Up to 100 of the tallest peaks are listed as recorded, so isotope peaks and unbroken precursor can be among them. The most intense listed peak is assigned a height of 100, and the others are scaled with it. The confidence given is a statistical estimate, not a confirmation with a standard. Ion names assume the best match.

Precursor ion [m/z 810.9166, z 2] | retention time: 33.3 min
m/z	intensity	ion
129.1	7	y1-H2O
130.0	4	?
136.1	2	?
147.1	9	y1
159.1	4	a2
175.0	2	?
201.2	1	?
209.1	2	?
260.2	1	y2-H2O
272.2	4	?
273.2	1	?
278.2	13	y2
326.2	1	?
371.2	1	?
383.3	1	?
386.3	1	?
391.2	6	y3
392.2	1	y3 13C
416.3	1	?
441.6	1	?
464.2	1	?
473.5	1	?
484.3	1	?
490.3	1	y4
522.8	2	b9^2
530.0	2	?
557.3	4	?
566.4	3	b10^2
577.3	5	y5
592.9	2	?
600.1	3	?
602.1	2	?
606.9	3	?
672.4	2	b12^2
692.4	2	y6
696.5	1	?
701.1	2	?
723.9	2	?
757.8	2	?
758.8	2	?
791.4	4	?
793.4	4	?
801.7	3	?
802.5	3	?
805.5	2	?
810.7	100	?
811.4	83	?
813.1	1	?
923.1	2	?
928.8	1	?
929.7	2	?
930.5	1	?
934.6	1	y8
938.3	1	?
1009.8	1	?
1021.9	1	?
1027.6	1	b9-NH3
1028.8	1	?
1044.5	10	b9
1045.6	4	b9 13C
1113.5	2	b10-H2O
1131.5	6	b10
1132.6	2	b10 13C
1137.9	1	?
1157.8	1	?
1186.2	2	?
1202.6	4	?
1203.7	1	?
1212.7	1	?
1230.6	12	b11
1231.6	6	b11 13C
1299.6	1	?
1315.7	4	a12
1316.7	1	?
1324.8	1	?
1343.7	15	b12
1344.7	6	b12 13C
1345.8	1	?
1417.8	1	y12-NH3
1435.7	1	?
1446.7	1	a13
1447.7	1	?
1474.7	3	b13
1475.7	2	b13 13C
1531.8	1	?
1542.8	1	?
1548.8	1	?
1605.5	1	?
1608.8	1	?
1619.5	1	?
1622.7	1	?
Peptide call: SVSQERLEDSVLMK
Assignment confidence: 0.98
Molecular formula: C67H117N19O25S
Theoretical neutral mass: 1619.8189 Da
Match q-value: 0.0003
Taxon: Mus musculus

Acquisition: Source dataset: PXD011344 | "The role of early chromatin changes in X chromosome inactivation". The sample comes from Mus musculus. The study examines the order of chromatin and transcription changes during X chromosome loss of activity, induced by doxycycline-driven Xist expression in female mouse embryonic stem cells. To find HDAC3 interaction partners, anti-FLAG immunoprecipitations from endogenously 3xFLAG-tagged HDAC3 cells were compared with untagged parental cells by label-free mass spectrometry, in five replicates each. Proteins were cut into peptides with trypsin. MS instrument: Orbitrap Fusion | fragmentation: HCD. Expect fragment mass errors of up to 0.5 m/z.